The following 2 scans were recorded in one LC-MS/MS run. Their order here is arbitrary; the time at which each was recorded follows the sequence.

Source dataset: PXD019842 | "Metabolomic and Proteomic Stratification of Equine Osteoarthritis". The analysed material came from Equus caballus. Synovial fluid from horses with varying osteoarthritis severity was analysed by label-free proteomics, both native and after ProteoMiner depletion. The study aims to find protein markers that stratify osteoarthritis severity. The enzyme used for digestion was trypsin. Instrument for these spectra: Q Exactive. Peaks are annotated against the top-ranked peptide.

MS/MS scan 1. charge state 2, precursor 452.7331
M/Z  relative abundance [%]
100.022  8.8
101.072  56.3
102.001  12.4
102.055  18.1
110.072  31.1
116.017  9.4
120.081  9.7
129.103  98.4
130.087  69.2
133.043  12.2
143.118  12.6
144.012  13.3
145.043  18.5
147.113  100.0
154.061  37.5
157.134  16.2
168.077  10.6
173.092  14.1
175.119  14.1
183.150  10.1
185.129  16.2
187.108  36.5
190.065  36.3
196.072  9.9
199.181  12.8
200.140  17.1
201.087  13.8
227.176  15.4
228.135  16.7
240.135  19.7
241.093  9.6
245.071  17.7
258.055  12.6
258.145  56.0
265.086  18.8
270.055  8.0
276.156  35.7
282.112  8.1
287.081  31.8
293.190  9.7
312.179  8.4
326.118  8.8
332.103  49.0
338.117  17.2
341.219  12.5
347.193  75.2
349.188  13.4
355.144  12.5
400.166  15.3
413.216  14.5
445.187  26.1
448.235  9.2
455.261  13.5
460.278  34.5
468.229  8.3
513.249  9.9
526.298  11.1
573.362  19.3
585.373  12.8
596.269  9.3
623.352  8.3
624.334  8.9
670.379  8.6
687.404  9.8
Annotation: y1+ at 147.113; y2+ at 276.156; y3+ at 347.193; y4+ at 460.278; y5+ at 573.362; y6+ at 687.404; b2+ at 332.103; b3+ at 445.187; y1-H2O+ at 129.103; y1-NH3+ at 130.087; y2-H2O+ at 258.145; y6-NH3+ at 670.379; a1+ at 190.065; int. NLL at 341.219; E immonium at 102.055; C(cam) immonium at 133.043
Peptide call: (cam)-C(cam)NLLAEK
Probability: 90%
Alternative assignments: none in contention
Eluted at 27.8 min

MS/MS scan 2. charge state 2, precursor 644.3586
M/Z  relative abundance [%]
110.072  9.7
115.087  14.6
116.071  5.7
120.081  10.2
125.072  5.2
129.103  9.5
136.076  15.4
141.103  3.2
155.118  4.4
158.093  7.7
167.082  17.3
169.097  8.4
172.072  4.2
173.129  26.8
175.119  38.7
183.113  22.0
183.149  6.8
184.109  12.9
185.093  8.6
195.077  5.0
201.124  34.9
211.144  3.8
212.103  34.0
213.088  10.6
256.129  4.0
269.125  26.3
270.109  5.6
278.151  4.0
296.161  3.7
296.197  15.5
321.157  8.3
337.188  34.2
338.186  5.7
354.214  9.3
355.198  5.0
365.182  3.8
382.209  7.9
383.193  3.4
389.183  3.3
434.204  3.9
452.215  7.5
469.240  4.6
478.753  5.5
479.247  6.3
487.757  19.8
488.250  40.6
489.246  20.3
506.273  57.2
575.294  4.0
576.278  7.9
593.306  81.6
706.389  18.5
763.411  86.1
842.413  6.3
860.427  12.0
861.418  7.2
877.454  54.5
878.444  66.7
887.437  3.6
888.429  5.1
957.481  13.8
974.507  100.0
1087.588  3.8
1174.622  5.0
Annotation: y1+ at 175.119; y2+ at 338.186; y4+ at 506.273; y5+ at 593.306; y6+ at 706.389; y7+ at 763.411; y7++ at 382.209; y8+ at 877.454; y9+ at 974.507; y9++ at 487.757; y10+ at 1087.588; y11+ at 1174.622; b2+ at 201.124; y1-NH3+ at 158.093; y2-NH3+ at 321.157; y4-NH3+ at 489.246; y5-H2O+ at 575.294; y5-NH3+ at 576.278; y8-NH3+ at 860.427; y9-NH3+ at 957.481; y9-H2O++ at 478.753; y9-NH3++ at 479.247; b2-H2O+ at 183.113; b3-H2O+ at 296.197; a2+ at 173.129; int. PA-CO at 141.103; int. SP-H2O at 167.082; int. PA at 169.097; int. NG at 172.072; int. LP-CO at 183.149; int. PN-CO at 184.109; int. SP at 185.093; int. LP at 211.144; int. PN at 212.103; int. SPA at 256.129; int. PNG at 269.125; int. GLSP at 355.198; int. PNGLS at 469.240; Y immonium at 136.076
Peptide call: LSLPNGLSPAYR
Probability: 99%
Alternative assignments: none in contention
Eluted at 37.9 min